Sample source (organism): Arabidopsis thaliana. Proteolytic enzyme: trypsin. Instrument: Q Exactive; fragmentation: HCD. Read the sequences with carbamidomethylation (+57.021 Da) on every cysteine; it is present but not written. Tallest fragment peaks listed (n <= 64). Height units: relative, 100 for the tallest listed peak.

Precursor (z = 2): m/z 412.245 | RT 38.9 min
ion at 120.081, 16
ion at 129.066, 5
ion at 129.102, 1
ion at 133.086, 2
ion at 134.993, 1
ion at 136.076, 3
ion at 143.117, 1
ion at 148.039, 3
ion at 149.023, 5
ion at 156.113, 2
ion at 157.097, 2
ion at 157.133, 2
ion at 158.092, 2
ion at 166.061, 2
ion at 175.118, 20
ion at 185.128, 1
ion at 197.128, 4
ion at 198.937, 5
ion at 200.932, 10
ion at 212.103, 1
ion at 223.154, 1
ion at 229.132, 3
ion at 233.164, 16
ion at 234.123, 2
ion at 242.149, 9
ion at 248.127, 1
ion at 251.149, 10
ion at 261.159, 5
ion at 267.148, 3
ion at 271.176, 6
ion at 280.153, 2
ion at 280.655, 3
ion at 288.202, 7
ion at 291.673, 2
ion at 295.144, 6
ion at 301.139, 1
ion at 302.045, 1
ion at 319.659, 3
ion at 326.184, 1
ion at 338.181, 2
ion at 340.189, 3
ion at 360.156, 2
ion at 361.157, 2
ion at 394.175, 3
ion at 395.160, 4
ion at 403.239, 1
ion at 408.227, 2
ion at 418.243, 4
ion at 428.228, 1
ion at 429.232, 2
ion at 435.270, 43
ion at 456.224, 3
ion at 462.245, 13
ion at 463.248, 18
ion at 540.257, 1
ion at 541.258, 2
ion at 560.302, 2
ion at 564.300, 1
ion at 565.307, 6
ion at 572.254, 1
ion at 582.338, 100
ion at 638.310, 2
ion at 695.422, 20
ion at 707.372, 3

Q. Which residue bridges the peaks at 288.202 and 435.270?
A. Gap of 147.068 observed, consistent with residue mass 147.068 for phenylalanine (F).

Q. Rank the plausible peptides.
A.
1) ALGFFLR [fairly confident, 95%]

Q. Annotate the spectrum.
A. y4 (582.338) | y3 (435.270) | y1 (175.118) | imm. F (120.081) | internal-FL-CO (233.164) | b3 (242.149) | y2 (288.202) | y2-NH3 (271.176) | y4-NH3 (565.307) | internal-FF (295.144) | internal-FL (261.159) | y3-NH3 (418.243) | internal-FF-CO (267.148) | a2 (157.133) | y1-NH3 (158.092) | internal-FFL (408.227) | y4++ (291.673) | prec-H2O++ (403.239) | b2 (185.128)

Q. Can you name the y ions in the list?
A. y1, y2, y3 and y4.